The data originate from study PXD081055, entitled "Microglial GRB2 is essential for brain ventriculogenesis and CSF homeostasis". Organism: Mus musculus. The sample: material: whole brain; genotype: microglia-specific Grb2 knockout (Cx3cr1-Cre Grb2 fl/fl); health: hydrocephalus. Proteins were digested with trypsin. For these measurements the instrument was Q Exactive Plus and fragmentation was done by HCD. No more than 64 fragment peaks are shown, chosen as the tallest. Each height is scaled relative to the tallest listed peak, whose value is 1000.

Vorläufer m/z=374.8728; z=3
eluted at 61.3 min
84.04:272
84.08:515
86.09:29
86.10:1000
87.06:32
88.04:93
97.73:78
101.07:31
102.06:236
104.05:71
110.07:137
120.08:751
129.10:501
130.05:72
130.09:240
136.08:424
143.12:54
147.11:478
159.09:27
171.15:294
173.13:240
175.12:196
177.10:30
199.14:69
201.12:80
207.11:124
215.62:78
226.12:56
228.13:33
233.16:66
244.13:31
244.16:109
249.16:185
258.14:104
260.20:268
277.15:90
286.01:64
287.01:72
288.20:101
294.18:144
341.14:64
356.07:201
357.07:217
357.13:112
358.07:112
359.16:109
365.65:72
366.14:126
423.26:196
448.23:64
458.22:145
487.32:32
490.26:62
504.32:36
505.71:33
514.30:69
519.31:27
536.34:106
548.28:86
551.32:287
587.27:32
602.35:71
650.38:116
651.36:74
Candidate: DKDVELYLK
Confidence: secure
Alternative assignments: n/a
Modifications: none
Monoisotopic mass: 1121.5968 Da
Precursor error: -0.2 ppm
Matched intensity: 48%
Backbone bonds with an ion: 7 of 8
Protein match: TBC1 domain family member 13 (Tbc1d13, Q8R3D1)
Organism: Mus musculus
Residues whose order the peaks leave open: D1-K2
Fragment matches: 84.04 = imm. E-18, 84.08 = imm. K-17, 86.10 = imm. L/I, 88.04 = a1, 102.06 = imm. E, 129.10 = y1-18, 130.09 = y1-17, 136.08 = imm. Y, 147.11 = y1, 226.12 = b2-18, 244.13 = b2, 260.20 = y2, 341.14 = b3-18, 359.16 = b3, 423.26 = y3, 458.22 = b4, 536.34 = y4, 587.27 = b5